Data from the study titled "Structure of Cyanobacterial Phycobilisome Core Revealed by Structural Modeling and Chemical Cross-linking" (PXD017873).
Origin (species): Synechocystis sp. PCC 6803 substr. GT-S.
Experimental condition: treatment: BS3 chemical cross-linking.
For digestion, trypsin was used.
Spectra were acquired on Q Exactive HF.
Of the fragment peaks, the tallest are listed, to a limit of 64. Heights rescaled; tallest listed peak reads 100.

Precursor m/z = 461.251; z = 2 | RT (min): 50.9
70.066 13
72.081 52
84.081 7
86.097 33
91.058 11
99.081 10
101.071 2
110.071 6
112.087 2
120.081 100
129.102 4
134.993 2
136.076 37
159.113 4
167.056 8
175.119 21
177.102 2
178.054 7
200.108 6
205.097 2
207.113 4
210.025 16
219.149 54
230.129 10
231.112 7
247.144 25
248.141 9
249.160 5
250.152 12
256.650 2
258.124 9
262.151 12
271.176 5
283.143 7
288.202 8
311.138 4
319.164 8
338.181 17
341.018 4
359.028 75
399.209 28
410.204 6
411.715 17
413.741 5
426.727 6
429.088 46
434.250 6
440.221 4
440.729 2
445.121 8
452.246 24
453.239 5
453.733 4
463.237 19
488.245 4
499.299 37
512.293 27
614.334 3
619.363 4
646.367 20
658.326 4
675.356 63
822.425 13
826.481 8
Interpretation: QFFPNLR (98%)
PTMs: none | Chemical formula: C44H64N12O10 | From protein: Probable phosphoketolase (slr0453, P74690) | Protein's organism: Synechocystis sp.
Matched peaks: imm(P) = 70.066, imm(L/I) = 86.097, a1 = 101.071, imm(R-NH3) = 112.087, imm(F) = 120.081, y1 = 175.119, a2 = 248.141, y4^2 = 250.152, b2-H2O = 258.124, y2-NH3 = 271.176, y2 = 288.202, precursor-H2O^2 = 452.246, y4 = 499.299, y5 = 646.367